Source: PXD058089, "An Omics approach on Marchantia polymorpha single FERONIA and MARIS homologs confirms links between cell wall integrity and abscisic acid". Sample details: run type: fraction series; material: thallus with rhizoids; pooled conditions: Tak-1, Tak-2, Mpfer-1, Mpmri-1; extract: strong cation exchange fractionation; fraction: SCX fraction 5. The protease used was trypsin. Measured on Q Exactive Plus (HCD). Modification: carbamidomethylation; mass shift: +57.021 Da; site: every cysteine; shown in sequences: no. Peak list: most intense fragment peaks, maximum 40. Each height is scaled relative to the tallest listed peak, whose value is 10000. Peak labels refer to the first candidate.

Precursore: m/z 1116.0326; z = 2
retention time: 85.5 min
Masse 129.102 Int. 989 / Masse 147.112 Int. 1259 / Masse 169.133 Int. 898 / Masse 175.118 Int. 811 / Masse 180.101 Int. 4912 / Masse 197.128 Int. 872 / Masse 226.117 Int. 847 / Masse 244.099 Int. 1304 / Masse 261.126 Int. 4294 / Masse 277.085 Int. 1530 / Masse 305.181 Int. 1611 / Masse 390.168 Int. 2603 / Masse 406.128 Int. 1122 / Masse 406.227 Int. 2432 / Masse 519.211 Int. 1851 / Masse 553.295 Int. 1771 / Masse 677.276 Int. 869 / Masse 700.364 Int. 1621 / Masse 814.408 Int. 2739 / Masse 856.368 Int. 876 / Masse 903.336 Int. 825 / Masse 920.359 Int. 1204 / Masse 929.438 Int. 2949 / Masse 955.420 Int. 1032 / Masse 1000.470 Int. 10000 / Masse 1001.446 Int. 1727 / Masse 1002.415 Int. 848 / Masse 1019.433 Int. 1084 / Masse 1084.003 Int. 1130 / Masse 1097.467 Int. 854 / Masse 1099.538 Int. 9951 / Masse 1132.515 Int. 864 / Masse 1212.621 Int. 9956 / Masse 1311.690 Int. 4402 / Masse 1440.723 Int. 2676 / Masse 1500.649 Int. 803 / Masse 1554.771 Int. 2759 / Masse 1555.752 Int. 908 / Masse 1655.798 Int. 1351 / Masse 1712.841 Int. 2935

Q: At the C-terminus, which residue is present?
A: K = lysine.

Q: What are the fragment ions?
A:
mz,ion
129.10,y1-H2O
147.11,y1
197.13,b2-CH4SO
261.13,b2
277.09,internal M(ox)E
305.18,y3
390.17,b3
406.13,internal M(ox)EE
406.23,y4
519.21,b4
553.30,y5
677.28,b6
700.36,y6
814.41,y7
856.37,b8-CH4SO
903.34,b8-NH3
920.36,b8
929.44,y8
1000.47,y9
1002.42,b9-NH3
1019.43,b9
1099.54,y10
1132.52,b10
1212.62,y11
1311.69,y12
1440.72,y13
1554.77,y14
1712.84,y16

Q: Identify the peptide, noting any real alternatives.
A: LM(ox)EEGTNEVIVADNFFTGTK (0.99)

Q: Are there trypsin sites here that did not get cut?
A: Missed sites: 0.

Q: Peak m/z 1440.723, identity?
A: The m/z 1440.723 peak is y13, meaning the last 13 residues (EVIVADNFFTGTK), charge 1+.

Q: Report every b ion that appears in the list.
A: b2, b3, b4, b6, b8, b9 and b10.